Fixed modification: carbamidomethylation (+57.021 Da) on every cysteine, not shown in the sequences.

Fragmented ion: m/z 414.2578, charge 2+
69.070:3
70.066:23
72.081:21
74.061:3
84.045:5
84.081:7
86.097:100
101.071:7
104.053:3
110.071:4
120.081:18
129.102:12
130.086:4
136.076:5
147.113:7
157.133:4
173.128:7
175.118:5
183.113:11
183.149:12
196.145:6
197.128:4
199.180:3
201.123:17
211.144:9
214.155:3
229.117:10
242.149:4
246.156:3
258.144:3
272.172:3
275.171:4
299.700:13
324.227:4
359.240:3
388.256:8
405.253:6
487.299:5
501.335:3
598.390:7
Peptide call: IDPIIQK at M+1 - fairly confident, 90% / QLVQLAR - doubtful, 10%
More than one sequence is compatible with the scan.
PTMs: none; Calculated monoisotopic mass: 825.4960 Da
Fragment annotation (top candidate): 70.066 imm(P); 84.045 imm(Q-NH3); 84.081 imm(K-NH3); 86.097 imm(L/I); 101.071 imm(Q); 129.102 y1-H2O; 130.086 y1-NH3; 147.113 y1; 183.149 int. PI-CO; 201.123 a2; 211.144 int. PI; 214.155 int. IQ-CO; 229.117 b2; 242.149 int. IQ; 258.144 y2-NH3; 275.171 y2; 299.700 y5++; 324.227 int. PII; 388.256 y3; 501.335 y4; 598.390 y5

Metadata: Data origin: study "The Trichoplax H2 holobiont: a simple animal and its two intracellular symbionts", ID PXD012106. The sample under study is from Trichoplax sp. H2. Experimental condition: material: whole animals. Protein digestion was performed with trypsin. Fragmentation was carried out by HCD, with Q Exactive as the instrument.